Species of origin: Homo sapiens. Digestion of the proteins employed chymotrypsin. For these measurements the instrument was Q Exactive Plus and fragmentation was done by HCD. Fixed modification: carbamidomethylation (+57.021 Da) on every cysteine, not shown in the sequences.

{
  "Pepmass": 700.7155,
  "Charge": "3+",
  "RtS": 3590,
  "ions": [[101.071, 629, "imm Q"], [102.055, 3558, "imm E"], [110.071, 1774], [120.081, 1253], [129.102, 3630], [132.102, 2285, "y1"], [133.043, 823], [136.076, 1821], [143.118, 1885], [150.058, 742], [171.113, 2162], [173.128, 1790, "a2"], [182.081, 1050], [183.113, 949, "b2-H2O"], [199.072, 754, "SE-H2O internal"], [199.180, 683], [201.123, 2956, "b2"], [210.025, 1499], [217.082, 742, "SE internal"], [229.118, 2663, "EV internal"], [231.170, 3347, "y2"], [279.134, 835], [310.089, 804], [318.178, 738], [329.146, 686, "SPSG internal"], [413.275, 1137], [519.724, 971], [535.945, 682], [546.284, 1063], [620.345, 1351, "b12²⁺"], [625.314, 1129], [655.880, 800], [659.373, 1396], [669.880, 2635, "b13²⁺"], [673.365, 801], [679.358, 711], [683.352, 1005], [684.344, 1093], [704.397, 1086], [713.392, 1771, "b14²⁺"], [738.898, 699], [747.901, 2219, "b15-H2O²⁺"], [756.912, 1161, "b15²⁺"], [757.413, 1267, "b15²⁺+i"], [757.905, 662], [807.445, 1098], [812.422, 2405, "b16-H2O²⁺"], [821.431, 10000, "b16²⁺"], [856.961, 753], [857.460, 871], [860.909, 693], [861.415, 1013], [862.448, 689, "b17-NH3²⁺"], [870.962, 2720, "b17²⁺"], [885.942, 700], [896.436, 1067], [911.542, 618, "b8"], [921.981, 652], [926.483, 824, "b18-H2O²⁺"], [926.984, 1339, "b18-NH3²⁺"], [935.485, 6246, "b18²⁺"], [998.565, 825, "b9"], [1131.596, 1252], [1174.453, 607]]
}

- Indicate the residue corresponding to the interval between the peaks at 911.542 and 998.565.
  Subtraction gives 87.023, which matches the residue mass of serine (S) (87.032).

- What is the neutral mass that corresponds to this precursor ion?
  2099.125 Da, from (m/z − 1.00728) × 3.

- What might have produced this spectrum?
  TVVKRQAQSPSGVSSEVEVL
Probability: 99%

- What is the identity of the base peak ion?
  m/z 821.431: b16²⁺, the first 16 residues (TVVKRQAQSPSGVSSE), charge 2+.

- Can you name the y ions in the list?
  y1 and y2.